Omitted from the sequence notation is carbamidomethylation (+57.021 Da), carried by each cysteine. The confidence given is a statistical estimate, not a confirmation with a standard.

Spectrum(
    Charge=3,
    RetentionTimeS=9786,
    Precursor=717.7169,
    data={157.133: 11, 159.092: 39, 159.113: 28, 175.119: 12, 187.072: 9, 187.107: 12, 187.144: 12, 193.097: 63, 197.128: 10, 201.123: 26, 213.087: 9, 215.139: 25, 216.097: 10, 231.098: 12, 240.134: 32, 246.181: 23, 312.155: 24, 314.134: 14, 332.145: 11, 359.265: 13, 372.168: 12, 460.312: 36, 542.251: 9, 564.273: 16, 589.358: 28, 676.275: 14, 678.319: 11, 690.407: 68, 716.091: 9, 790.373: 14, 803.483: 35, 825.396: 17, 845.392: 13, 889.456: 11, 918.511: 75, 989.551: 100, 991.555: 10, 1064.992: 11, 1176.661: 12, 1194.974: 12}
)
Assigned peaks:
246.18,y2
359.27,y3
460.31,y4
589.36,y5
690.41,y6
803.48,y7
918.51,y8
989.55,y9
676.28,b6-NH3
845.39,b8-H2O
193.10,a2
159.11,int(SV-CO)
187.07,int(AD)
187.11,int(SV)
187.14,int(LT-CO)
197.13,int(LT-H2O)
201.12,int(LS)
213.09,int(TE-H2O)
215.14,int(LT)
216.10,int(TN)
231.10,int(TE)
314.13,int(TET-H2O)
332.15,int(TET)
372.17,int(NWA)
159.09,Imm-W
Best candidate: GYTNWAIGLSVADLTETLVK
Reliability: strong
Other contenders: n/a
Formula: C98H155N23O31
Monoisotopic mass: 2150.1259 Da
Error: +1.4 ppm
Share of listed intensity explained: 77%
Backbone bonds with an ion: 8 of 19
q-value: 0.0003
Neutral mass: 2150.129 Da
Order not fixed by the main ion series: G1-V11, V19-K20

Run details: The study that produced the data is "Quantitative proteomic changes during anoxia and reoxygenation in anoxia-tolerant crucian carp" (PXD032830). Tissue lysis, acetone precipitation, reduction and alkylation, trypsin digestion, ZipTip C18 cleanup; nano-LC on a 50 cm PepMap C18 column with a Q Exactive, data-dependent top-10 HCD, label-free quantification. Sample details: organism: Carassius carassius. Cleaved with trypsin. The instrument used was Q Exactive.